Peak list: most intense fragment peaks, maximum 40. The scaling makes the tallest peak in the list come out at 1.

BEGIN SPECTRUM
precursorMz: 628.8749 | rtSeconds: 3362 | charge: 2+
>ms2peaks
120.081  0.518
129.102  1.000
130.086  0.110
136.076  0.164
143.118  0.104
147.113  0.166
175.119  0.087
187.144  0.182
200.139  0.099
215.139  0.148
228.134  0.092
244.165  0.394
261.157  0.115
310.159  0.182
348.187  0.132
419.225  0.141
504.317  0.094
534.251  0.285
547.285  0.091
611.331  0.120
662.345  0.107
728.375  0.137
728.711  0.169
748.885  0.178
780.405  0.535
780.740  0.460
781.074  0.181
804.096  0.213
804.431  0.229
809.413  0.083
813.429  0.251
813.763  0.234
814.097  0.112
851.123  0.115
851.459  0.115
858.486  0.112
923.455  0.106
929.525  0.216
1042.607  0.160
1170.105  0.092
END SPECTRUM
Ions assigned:
* 120.081 = F immonium
* 129.102 = y1-H2O
* 130.086 = y1-NH3
* 147.113 = y1
* 187.144 = a2
* 215.139 = b2
* 244.165 = y2
* 504.317 = y4
* 858.486 = y5
* 929.525 = y6
* 1042.607 = y7
Best candidate: LTIAK[+226.0776]FLPK (probable, 90%)
Formula: C61H101N13O13S
Calculated monoisotopic mass: 1255.7363 Da
Error: -0.8 ppm
Bonds covered: 6 of 8
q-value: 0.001
Protein: Dual E2 ubiquitin-conjugating enzyme/E3 ubiquitin-protein ligase BIRC6 (Bruce, A0A0B4KG50)
Residues: 1731-1739
Taxon: Drosophila melanogaster
Neutral mass: 1255.735 Da
Order not shown by the fragments: L1-T2, F6-L7

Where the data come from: Sample organism: Drosophila melanogaster. Conditions of this sample: material: ovary; genotype: transgenic Zucchini-TurboID; treatment: bait: Zucchini-TurboID; extract: streptavidin-enriched biotinylated peptides. Protease used: trypsin. The measurements used Orbitrap Eclipse as the mass spectrometer and HCD for fragmentation.